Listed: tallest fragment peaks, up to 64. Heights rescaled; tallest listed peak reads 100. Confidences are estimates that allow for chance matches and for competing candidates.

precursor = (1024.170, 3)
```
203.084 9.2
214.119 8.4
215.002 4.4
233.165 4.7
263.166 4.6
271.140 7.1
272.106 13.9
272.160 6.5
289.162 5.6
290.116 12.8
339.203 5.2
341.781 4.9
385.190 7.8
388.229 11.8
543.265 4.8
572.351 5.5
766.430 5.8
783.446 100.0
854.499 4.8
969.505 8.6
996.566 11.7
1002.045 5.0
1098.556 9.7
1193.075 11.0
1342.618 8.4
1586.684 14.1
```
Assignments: 203.084 -> b(2) | 214.119 -> internal-NV | 271.140 -> internal-NVG | 272.106 -> b(3)-H2O | 272.160 -> internal-ASL | 289.162 -> y(2) | 290.116 -> b(3) | 385.190 -> b(4)-H2O | 388.229 -> y(3) | 572.351 -> y(5) | 766.430 -> y(7)-NH3 | 783.446 -> y(7) | 969.505 -> y(9) | 1098.556 -> y(10) | 1342.618 -> y(12) | 1586.684 -> y(14)
Candidates:
1) MASLANVGVITGELKDEEDEADPNAIVNR (good, 90%)
Mods: none; Molecular formula: C128H212N36O49S; Explained intensity: 79%; Cleavages seen: 10 of 28; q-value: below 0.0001; From protein: Sulfate transporter family protein (CT0714, Q8KEH5); Protein positions: 447-475; Order not fixed by the main ion series: M1-A2, L4-K15, D16-E17, E18-D19, A21-D22, P23-N24, A25-I26, N28-R29

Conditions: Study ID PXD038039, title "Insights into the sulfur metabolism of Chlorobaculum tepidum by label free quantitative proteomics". The sample is from Chlorobaculum tepidum TLS. Conditions of this sample: material: whole cell lysate; time: 20 hours post incubation. Proteolysis: trypsin. Fragmentation | HCD.